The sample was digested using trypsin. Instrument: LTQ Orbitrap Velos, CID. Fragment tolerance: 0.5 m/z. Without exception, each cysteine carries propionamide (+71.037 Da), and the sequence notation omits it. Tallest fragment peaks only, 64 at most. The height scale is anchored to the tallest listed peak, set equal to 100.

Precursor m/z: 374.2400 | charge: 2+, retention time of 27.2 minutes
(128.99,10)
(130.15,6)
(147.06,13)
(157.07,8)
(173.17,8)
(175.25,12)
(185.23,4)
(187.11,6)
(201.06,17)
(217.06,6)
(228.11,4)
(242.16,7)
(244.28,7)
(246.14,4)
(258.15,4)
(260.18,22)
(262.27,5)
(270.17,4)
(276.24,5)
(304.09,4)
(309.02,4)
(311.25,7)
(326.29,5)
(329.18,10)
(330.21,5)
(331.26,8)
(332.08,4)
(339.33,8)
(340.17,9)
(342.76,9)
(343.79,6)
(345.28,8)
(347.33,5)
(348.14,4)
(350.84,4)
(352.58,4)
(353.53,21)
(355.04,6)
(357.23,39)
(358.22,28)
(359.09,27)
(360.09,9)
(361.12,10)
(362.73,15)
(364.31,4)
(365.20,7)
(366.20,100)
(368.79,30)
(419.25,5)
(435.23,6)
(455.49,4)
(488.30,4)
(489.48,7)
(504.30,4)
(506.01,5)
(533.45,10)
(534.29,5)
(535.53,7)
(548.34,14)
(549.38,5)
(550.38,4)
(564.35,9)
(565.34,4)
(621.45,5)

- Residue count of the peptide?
  The peptide is 7 residues long.

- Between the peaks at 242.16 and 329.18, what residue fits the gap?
  Observed difference: 87.02. Matching residue: serine (S). Residue mass: 87.03.

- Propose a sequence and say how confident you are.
  - KLSGKSK, 0.90

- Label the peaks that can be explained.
  128.99 = y_1-H2O, 147.06 = y_1, 217.06 = y_2-NH3, 242.16 = b_2, 311.25 = b_3-H2O, 329.18 = b_3, 345.28 = y_3-NH3, 366.20 = parent-NH3^2+, 419.25 = y_4, 488.30 = y_5-H2O

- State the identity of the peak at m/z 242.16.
  m/z 242.16 is due to b_2, that is, the first 2 residues (KL), charge 1+.